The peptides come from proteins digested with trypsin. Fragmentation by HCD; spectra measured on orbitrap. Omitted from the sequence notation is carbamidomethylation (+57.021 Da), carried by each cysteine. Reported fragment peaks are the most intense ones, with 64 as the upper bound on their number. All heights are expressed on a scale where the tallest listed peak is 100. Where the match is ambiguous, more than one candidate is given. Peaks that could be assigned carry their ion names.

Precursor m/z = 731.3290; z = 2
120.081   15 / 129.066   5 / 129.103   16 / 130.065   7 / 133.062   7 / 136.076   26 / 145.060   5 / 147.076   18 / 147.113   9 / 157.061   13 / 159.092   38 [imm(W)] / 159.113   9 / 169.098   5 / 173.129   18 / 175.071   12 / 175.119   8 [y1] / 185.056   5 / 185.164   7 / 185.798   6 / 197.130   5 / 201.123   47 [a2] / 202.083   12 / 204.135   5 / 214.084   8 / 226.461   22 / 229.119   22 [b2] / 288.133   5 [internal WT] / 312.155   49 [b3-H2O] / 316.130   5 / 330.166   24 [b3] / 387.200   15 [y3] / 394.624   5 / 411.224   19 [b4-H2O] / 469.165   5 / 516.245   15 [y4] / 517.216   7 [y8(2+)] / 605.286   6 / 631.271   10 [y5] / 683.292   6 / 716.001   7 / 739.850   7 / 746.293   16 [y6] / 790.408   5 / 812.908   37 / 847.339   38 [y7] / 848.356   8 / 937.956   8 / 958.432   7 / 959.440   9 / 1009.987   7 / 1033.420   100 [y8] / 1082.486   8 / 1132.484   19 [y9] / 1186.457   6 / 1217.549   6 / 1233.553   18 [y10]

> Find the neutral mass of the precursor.
1460.643 Da. Working: subtract the proton mass 1.00728 from the m/z, then multiply by 2.

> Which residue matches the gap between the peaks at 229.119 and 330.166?
They sit 101.047 apart, and that matches threonine (T) (residue mass 101.048).

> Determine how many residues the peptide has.
Residues: 12.

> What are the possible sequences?
1. DITVWTDDEPDR: secure, 99%

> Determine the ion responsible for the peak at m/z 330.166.
What appears at m/z 330.166 is b3, namely the first 3 residues (DIT), charge 1+.

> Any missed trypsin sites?
No missed cleavages.

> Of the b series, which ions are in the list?
b2 and b3.

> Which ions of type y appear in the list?
y1, y3, y4, y5, y6, y7, y8, y9 and y10.